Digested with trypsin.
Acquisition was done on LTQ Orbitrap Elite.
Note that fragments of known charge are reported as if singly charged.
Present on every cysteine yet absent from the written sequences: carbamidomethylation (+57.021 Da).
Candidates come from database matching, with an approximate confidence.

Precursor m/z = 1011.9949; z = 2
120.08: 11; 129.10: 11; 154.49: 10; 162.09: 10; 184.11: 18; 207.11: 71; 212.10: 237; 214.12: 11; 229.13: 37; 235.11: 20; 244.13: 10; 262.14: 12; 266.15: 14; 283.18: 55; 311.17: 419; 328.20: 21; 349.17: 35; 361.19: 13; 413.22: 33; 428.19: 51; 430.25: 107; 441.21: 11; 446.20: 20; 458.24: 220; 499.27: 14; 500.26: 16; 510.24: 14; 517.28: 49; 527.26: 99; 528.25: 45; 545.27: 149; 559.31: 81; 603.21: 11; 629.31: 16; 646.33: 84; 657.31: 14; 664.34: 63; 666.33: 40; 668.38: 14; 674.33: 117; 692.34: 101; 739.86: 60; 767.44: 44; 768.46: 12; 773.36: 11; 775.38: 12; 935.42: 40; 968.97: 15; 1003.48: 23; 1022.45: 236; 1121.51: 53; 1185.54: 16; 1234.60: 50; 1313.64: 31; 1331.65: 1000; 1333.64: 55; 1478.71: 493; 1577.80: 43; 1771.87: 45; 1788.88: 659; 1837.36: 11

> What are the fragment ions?
- 262.14: y2 +DK
- 349.17: y3 +S
- 559.31: y5 +PL
- 646.33: y6 +S
- 775.38: y7 +E
- 935.42: y8 +C
- 1022.45: y9 +S
- 1121.51: y10 +V
- 1234.60: y11 +L
- 1331.65: y12 +P
- 666.33: y12++
- 1478.71: y13 +F
- 739.86: y13++
- 1577.80: y14 +V
- 1788.88: y16 +PN
- 235.11: b2 +SF
- 446.20: b4 +PN
- 545.27: b5 +V
- 692.34: b6 +F
- 129.10: y1-H2O
- 244.13: y2-H2O
- 629.31: y6-NH3
- 1313.64: y12-H2O
- 1771.87: y16-NH3
- 428.19: b4-H2O
- 527.26: b5-H2O
- 528.25: b5-NH3
- 674.33: b6-H2O
- 207.11: a2
- 517.28: a5
- 664.34: a6
- 1003.48: precursor-NH3++
- 184.11: internal PN-CO
- 212.10: internal PN
- 214.12: internal NV
- 311.17: internal PNV
- 361.19: internal NVF
- 458.24: internal FPNV
- 668.38: internal PNVFPL
- 120.08: imm F

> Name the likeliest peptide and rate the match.
SFPNVFPLVSCESPLSDK (firm)

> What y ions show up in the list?
y2, y3, y5, y6, y7, y8, y9, y10, y11, y12, y13, y14 and y16.